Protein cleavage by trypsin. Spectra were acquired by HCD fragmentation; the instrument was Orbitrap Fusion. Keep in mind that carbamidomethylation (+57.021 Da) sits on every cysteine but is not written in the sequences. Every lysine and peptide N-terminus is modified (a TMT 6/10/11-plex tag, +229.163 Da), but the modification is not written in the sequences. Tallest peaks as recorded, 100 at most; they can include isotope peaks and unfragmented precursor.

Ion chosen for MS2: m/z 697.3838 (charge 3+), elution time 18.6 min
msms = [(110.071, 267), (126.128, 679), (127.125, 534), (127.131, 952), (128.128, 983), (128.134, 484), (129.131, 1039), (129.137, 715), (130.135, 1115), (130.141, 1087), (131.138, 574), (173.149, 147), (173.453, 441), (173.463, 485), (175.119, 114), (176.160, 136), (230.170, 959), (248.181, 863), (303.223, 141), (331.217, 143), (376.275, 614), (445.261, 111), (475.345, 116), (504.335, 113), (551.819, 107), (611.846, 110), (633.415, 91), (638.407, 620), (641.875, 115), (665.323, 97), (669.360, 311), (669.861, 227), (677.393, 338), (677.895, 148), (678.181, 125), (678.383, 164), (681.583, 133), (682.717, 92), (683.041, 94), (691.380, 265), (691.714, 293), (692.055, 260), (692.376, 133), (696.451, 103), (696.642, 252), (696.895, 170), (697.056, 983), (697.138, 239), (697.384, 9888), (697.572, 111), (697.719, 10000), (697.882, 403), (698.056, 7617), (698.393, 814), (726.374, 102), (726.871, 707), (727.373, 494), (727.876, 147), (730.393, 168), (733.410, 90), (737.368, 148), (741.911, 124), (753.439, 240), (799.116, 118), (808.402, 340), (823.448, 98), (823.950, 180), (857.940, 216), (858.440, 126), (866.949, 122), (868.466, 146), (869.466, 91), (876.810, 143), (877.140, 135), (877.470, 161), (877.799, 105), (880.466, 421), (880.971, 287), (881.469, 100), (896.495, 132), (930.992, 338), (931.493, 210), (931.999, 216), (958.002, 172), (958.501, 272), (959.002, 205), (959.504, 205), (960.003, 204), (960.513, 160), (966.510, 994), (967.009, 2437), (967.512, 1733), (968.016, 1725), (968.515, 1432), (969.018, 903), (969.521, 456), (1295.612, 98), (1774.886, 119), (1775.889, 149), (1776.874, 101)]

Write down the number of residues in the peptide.
Residue count: 12.

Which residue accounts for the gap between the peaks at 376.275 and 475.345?
Gap 99.070: valine (V), residue mass 99.068.

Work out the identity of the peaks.
mz,ion
126.128,tag reporter
127.125,tag reporter
127.131,tag reporter
128.128,tag reporter
128.134,tag reporter
129.131,tag reporter
129.137,tag reporter
130.135,tag reporter
130.141,tag reporter
131.138,tag reporter
230.170,cleaved tag
303.223,a1
331.217,b1
376.275,y1
445.261,b2
475.345,y2
611.846,b7++
638.407,y3
641.875,y7++
669.360,b8++
669.861,b8++ iso1
677.393,y8++
677.895,y8++ iso1
691.380,precursor-H2O+++
691.714,precursor-H2O+++ iso1
692.055,precursor-H2O+++ iso2
697.384,precursor+++
697.719,precursor+++ iso1
698.056,precursor+++ iso2
698.393,precursor+++ iso3
726.871,b9++
727.373,b9++ iso1
727.876,b9++ iso2
733.410,y9-NH3++
737.368,b4
741.911,y9++
753.439,y4
808.402,b5
823.448,y10++
823.950,y10++ iso1
857.940,b11++
858.440,b11++ iso1
868.466,y5
869.466,y5 iso1
880.466,y11++
880.971,y11++ iso1
881.469,y11++ iso2

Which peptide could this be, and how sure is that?
TNYEAGKDDYVK
Confidence: 0.99

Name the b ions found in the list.
b1, b2, b4, b5, b7, b8, b9 and b11.